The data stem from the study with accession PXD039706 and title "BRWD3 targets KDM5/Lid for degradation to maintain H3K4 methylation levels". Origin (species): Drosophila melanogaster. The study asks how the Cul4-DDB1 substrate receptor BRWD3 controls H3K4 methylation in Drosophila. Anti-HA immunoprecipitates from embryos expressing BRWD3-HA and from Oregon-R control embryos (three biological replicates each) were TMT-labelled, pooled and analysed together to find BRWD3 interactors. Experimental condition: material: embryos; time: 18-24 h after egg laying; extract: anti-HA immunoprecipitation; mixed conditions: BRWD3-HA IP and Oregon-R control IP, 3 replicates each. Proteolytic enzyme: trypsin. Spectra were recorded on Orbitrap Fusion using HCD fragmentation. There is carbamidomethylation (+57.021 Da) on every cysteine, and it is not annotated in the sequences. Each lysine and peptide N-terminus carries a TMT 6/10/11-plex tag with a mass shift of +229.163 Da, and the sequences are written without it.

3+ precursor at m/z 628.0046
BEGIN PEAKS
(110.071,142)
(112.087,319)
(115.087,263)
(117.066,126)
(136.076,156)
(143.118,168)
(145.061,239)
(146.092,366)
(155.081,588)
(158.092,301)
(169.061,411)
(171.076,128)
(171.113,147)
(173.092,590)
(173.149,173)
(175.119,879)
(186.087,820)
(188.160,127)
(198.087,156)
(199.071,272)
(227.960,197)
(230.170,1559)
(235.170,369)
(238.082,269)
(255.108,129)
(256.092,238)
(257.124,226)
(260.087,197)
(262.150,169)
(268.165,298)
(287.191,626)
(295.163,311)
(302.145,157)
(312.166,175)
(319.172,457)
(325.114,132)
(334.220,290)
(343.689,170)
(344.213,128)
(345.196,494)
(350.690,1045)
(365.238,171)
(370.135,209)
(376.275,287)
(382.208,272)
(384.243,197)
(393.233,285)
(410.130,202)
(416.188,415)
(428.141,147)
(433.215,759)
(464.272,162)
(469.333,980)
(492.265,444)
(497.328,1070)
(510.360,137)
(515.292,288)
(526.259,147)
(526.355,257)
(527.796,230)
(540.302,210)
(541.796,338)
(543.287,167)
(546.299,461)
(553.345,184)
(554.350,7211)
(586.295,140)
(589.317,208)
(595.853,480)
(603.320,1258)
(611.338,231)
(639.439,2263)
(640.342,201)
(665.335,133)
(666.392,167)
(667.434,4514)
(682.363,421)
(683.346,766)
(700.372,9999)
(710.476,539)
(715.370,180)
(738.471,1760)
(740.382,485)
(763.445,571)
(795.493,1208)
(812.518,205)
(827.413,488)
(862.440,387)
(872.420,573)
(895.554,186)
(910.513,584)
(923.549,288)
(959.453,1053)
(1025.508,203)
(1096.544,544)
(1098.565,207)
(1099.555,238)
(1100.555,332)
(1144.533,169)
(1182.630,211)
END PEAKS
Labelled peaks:
175.119 y1
262.150 y2
319.172 y3
433.215 y4
546.299 y5
603.320 y6
700.372 y7
350.690 y7^2
872.420 y9
959.453 y10
1144.533 y12
287.191 b1
384.243 b2
497.328 b3
554.350 b4
667.434 b5
738.471 b6
795.493 b7
923.549 b8
1182.630 b11
158.092 y1-NH3
302.145 y3-NH3
416.188 y4-NH3
586.295 y6-NH3
682.363 y7-H2O
683.346 y7-NH3
469.333 a3
526.355 a4
639.439 a5
710.476 a6
895.554 a8
117.066 int SG-CO
143.118 int IG-CO
145.061 int SG
155.081 int PG
171.113 int IG
186.087 int GQ
257.124 int AGQ
260.087 int SGD
268.165 int PIG
382.208 int PGLN
526.259 int PGLNGS
112.087 immonium R-NH3
230.170 intact tag
Candidate sequences: {"GPIGLAGQSGDPGLNGSR": "99%"}
PTMs: only the fixed ones
Share of listed intensity explained: 75%
Backbone bonds with an ion: 16 of 17
Residues the ladder does not order: G10-D11